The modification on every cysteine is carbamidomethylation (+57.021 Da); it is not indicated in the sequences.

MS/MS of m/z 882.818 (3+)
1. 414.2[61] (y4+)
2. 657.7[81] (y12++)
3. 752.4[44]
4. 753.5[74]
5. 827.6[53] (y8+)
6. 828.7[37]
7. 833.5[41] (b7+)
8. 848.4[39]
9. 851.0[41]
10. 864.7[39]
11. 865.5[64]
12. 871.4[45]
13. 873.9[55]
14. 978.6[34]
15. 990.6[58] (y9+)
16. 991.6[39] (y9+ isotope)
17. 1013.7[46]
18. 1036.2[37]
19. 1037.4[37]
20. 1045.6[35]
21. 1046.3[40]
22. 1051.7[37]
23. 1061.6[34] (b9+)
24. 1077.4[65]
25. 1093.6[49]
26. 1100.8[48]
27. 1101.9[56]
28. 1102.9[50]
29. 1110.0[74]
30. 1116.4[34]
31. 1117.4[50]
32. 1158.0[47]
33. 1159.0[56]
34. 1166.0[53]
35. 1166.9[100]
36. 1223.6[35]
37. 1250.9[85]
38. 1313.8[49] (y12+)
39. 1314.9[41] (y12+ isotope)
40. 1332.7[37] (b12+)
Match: VKDYVDIVEIGTPIIYNEGLPAVK at M+1
How sure: 85%
Molecular formula: C123H197N27O37 | Calculated monoisotopic mass: 2644.4364 Da | Explained intensity: 25% | Cleavages seen: 6 of 23 | Protein: 3-hexulose-6-phosphate synthase (SAV0570, Q99W39) | Precursor neutral mass: 2645.432 Da (M+1 peak)

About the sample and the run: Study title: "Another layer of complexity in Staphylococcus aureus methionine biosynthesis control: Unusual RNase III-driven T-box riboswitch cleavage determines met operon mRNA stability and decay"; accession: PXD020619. Species sampled: Staphylococcus aureus subsp. aureus str. Newman. The enzyme used for digestion was trypsin. For these spectra the fragmentation method was CID. Fragment tolerance: 0.5 m/z.